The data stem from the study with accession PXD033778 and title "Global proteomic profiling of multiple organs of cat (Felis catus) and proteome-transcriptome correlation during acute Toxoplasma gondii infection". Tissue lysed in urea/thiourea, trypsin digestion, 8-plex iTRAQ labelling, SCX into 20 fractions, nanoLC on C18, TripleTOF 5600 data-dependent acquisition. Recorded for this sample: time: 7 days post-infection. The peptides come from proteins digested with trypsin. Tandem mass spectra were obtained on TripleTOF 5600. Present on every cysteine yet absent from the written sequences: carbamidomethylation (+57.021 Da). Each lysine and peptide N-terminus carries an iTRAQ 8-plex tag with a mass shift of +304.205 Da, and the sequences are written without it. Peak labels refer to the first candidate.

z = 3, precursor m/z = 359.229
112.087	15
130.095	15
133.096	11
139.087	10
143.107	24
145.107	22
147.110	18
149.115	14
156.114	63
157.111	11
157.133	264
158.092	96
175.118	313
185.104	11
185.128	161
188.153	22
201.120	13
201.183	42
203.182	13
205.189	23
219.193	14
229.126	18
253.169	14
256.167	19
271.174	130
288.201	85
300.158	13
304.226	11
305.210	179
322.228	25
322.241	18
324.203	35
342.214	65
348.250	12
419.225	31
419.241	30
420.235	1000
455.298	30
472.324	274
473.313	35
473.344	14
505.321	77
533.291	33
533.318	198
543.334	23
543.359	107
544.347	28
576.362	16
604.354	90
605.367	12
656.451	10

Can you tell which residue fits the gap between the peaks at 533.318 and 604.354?
The residue matching the gap of 71.036 is alanine (A), residue mass 71.037.

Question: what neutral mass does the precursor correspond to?
Neutral mass: 1074.665 Da; formula: (m/z − 1.00728) × 3.

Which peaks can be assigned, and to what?
175.118 [y1]; 288.201 [y2]; 472.324 [y4]; 543.359 [y5]; 656.451 [y6]; 420.235 [b1]; 533.318 [b2]; 604.354 [b3]; 158.092 [y1-NH3]; 271.174 [y2-NH3]; 342.214 [y3-NH3]; 455.298 [y4-NH3]; 505.321 [a2]; 576.362 [a3]; 157.133 [internal-LA-CO]; 185.128 [internal-LA]; 112.087 [immonium R-NH3]; 305.210 [intact tag]

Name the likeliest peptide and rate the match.
DLALAIR
ID confidence: 95%

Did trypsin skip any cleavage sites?
The peptide contains none.

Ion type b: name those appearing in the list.
b1, b2 and b3.

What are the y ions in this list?
y1, y2, y4, y5 and y6.

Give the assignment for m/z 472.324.
m/z 472.324 represents y4, namely the last 4 residues (LAIR), charge 1+.